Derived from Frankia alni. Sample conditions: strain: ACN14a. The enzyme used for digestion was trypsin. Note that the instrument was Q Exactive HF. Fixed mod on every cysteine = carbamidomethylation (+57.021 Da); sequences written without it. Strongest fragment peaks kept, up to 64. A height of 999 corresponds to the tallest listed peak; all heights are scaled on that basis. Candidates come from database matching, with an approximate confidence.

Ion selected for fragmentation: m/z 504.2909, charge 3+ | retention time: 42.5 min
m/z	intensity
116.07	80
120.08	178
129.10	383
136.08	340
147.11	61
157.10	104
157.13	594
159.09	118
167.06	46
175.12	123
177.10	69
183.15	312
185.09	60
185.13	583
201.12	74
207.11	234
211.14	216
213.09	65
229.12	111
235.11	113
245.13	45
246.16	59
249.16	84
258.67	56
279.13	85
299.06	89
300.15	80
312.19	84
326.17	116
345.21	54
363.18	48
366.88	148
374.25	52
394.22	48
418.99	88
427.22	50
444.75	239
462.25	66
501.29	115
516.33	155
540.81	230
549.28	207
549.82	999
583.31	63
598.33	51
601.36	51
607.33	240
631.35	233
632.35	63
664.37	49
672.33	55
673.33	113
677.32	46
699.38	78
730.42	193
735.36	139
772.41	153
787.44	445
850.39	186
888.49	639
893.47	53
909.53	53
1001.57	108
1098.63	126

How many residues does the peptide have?
15 amino acid residues.

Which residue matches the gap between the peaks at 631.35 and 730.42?
The separation is 99.07, consistent with valine (V) at residue mass 99.07.

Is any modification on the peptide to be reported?
None.

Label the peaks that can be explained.
129.10 int GV-CO
157.10 int GV
157.13 a2
175.12 y1
183.15 int PL-CO
185.09 int DP-CO
185.13 b2
201.12 int ID-CO
211.14 int PL
213.09 int DP
229.12 int ID
246.16 y2
258.67 y5²⁺
300.15 int AID
312.19 int PLT
326.17 int IDP
374.25 y3
394.22 y8²⁺
427.22 int DPLT
444.75 y9²⁺
501.29 y10²⁺
516.33 y5
540.81 y11-H2O²⁺
549.82 y11²⁺
583.31 int PLTGVD
598.33 y12-H2O²⁺
607.33 y12²⁺
631.35 y6
699.38 y14²⁺
730.42 y7
787.44 y8
888.49 y9
1001.57 y10
1098.63 y11

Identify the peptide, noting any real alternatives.
IAIDPLTGVDAAKAR
Conf.: confident

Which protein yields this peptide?
Succinate--CoA ligase [ADP-forming] subunit beta (sucC, Q0RRK0), residues 156 to 170.

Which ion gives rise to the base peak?
At m/z 549.82 the ion is y11²⁺, which denotes the last 11 residues (PLTGVDAAKAR), charge 2+.